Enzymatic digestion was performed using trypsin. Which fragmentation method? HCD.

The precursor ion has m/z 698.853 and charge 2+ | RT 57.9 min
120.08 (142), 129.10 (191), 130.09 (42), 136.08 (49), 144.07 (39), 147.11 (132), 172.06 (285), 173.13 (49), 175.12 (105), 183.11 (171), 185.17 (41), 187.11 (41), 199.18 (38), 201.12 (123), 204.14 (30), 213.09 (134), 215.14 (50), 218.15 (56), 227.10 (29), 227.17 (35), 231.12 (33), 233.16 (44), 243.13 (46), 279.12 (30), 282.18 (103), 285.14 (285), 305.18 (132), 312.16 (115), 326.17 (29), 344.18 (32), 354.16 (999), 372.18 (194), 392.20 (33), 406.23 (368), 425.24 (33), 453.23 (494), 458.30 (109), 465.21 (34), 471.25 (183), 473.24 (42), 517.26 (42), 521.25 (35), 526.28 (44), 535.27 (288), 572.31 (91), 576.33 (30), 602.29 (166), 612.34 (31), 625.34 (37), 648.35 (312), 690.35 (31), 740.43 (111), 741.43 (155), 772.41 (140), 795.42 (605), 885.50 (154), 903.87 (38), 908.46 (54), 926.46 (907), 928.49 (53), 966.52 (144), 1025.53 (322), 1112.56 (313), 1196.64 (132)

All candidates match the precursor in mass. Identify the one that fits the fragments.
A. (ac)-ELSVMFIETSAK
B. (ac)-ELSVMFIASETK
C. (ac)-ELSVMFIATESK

The answer is A. Matching b and y ions: 15 for A, 12 for B and 12 for C.

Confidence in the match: 99%
Labelled peaks:
  147.11 y(1)
  218.15 y(2)
  305.18 y(3)
  406.23 y(4)
  535.27 y(5)
  648.35 y(6)
  795.42 y(7)
  926.46 y(8)
  1025.53 y(9)
  1112.56 y(10)
  172.06 b(1)
  285.14 b(2)
  372.18 b(3)
  471.25 b(4)
  602.29 b(5)
  129.10 y(1)-H2O
  130.09 y(1)-NH3
  201.12 y(2)-NH3
  517.26 y(5)-H2O
  908.46 y(8)-H2O
  354.16 b(3)-H2O
  453.23 b(4)-H2O
  144.07 a(1)
  344.18 a(3)
  690.35 precursor-NH3++
  187.11 int(SV)
  215.14 int(IE-CO)
  231.12 int(VM)
  243.13 int(IE)
  279.12 int(MF)
  392.20 int(MFI)
  120.08 immonium F